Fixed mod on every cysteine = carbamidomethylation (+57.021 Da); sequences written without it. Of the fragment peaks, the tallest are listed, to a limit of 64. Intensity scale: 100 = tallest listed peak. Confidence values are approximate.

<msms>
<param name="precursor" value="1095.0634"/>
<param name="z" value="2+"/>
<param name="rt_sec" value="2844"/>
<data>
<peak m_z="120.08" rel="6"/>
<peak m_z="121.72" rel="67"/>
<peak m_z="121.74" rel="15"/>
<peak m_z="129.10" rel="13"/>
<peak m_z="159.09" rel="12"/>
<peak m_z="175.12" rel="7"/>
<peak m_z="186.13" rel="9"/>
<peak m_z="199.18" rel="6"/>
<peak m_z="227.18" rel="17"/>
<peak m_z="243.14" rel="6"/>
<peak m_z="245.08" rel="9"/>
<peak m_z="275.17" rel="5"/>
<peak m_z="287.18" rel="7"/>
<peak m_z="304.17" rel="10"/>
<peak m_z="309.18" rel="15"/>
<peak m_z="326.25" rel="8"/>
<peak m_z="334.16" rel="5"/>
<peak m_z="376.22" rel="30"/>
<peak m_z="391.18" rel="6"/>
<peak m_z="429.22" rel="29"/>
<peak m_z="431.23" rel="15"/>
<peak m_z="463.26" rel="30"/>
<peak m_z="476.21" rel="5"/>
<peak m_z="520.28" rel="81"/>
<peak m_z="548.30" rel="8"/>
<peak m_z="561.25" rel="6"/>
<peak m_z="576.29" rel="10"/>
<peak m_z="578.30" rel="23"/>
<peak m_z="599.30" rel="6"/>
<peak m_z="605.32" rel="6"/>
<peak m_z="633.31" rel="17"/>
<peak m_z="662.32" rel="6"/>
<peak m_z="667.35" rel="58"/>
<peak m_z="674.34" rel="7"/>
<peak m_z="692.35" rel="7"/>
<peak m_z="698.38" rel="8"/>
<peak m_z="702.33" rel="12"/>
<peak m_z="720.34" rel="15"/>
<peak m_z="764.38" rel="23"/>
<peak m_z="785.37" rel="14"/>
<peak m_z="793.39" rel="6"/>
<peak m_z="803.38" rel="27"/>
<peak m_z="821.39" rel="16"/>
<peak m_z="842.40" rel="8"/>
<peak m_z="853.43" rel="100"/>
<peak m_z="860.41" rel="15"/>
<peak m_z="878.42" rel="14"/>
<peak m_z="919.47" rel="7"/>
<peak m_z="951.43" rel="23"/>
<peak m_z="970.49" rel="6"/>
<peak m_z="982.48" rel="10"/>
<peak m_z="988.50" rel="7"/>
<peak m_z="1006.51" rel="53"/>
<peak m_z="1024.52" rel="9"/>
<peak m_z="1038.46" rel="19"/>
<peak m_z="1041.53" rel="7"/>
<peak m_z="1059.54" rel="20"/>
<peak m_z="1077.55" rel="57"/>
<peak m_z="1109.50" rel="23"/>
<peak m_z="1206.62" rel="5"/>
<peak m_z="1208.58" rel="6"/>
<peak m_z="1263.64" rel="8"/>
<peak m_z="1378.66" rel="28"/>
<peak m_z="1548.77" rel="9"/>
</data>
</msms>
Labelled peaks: 175.12 is y1; 199.18 is a2; 227.18 is b2; 326.25 is b3; 662.32 is y5; 698.38 is b7; 1206.62 is y11; 1263.64 is y12; 1378.66 is y13; 1548.77 is y15
Interpretation: ILVADEGIN[+0.9840]GTVSGTVEETQR - probable
Calculated mass: 2188.0859 Da; Precursor error: +12.0 ppm; Bonds covered: 9 of 20; Protein: tRNA uridine(34) hydroxylase (trhO, A0A2R8A1M9); Measured neutral mass: 2188.112 Da; Order not fixed by the main ion series: A4-E6, T11-V16, E17-Q20

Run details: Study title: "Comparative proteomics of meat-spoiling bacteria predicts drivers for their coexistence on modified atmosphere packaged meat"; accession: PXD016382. Experimental condition: material: bacterial cells; medium: meat simulation medium; time: exponential growth phase. The enzyme used for digestion was trypsin. Instrument: Q Exactive HF-X (fragmentation by HCD).